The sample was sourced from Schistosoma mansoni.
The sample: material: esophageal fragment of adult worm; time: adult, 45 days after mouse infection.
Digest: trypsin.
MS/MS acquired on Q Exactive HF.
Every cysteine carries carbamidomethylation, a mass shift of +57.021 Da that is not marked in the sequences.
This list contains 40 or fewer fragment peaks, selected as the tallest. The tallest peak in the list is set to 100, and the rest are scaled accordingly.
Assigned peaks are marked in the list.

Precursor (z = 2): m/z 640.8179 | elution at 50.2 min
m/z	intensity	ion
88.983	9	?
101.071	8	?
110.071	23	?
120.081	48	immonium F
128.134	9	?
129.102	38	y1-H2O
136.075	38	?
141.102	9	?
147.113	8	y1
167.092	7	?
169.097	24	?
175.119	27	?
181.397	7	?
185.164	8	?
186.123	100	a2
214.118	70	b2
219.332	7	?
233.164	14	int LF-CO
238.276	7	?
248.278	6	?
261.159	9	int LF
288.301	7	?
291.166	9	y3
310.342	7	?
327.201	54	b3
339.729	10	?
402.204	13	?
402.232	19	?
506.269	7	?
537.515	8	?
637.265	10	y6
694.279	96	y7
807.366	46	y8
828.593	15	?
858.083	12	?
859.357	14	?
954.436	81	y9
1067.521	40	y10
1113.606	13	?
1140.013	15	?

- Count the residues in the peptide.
  12 residues in total.

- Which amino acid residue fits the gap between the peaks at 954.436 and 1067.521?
  Difference 113.085, in line with leucine or isoleucine (L/I) (residue mass 113.084).

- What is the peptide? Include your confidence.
  NVLFIGACDSGK, 0.99